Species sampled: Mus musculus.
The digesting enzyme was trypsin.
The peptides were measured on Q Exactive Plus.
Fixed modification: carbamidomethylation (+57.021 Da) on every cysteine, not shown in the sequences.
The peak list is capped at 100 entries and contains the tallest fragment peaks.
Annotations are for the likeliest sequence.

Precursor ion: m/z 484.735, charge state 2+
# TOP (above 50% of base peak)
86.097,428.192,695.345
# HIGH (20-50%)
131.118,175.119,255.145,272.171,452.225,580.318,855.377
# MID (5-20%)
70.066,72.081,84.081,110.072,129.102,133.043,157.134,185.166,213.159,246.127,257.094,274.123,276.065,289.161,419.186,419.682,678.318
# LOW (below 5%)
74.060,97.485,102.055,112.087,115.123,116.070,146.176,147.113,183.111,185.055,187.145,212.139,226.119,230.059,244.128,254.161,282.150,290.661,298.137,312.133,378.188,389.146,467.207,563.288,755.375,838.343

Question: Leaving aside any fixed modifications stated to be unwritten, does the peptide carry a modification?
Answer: No, none to report.

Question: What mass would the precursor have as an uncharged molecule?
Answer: Computed: 967.455 Da. Method: (m/z − 1.00728) × 2.

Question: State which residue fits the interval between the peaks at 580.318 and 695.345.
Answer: Here the gap is 115.027, a match for aspartate (D) with its residue mass of 115.027.

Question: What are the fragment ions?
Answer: 175.119 -> y1 +R; 289.161 -> y2 +N; 452.225 -> y3 +Y; 580.318 -> y4 +K; 290.661 -> y4^2; 695.345 -> y5 +D; 855.377 -> y6 +C; 428.192 -> y6^2; 274.123 -> b2 +LC; 389.146 -> b3 +D; 563.288 -> y4-NH3; 282.150 -> y4-NH3^2; 678.318 -> y5-NH3; 838.343 -> y6-NH3; 419.186 -> y6-H2O^2; 419.682 -> y6-NH3^2; 246.127 -> a2; 244.128 -> DK internal; 276.065 -> CD internal; 84.081 -> immonium K-NH3; 86.097 -> immonium L/I; 112.087 -> immonium R-NH3; 133.043 -> immonium C(cam)

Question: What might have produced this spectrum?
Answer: LCDKYNR
Chance of being right: 0.99
Alternative assignments: none in contention

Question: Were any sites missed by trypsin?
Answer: Missed cleavage count: 1; located after K4.

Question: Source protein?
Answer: Histone-lysine N-methyltransferase, H3 lysine-79 specific (Dot1l, H9LAN6), residues 74 to 80.

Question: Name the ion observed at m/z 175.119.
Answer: Ion: y1. m/z: 175.119. Corresponds to the last residue (R), charge 1+.